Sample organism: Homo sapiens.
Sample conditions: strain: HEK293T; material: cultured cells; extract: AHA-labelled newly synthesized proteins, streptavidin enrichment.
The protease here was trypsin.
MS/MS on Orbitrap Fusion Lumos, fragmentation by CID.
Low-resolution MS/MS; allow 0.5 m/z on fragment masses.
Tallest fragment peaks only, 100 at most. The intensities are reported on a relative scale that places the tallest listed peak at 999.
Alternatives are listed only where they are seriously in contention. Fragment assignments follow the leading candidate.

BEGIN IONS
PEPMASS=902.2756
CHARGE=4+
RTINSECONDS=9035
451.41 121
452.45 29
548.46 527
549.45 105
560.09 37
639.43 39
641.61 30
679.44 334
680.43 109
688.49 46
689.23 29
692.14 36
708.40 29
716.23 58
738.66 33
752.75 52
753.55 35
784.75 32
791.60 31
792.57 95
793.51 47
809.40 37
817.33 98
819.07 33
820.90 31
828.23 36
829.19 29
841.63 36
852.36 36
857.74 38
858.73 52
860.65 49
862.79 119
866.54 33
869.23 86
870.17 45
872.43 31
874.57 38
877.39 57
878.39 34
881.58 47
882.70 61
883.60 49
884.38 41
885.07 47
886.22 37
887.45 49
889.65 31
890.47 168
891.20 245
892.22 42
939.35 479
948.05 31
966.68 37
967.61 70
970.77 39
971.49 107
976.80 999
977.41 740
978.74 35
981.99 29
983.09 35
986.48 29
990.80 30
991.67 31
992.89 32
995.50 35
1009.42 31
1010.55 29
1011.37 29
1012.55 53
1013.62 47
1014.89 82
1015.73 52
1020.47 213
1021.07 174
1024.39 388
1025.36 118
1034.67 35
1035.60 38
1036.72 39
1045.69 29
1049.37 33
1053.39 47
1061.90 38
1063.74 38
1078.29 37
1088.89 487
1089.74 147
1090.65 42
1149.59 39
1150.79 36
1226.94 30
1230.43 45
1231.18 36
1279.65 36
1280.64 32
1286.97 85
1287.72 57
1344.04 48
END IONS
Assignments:
451.41: y1
452.45: y1+i
548.46: y2
549.45: y2+i
679.44: y3
680.43: y3+i
792.57: y4
793.51: y4+i
817.33: b9^2
890.47: b10^2 or b3-17
939.35: b11^2
1024.39: b13^2
1034.67: y6
1088.89: b14^2
1286.97: b17^2
Candidate sequences:
* (tmtpro)-GIK(tmtpro)NQLIEQFPGIEPWLNQIMPK(tmtpro) (0.99)
PTMs: a TMTpro tag on the N-terminus, a TMTpro tag on K3 and a TMTpro tag on K23; Theoretical neutral mass: 3605.0625 Da; Error: +3.0 ppm; Source protein: Malignant T-cell-amplified sequence 1 (MCTS1, Q9ULC4); Protein's organism: Homo sapiens; Neutral mass: 3605.073 Da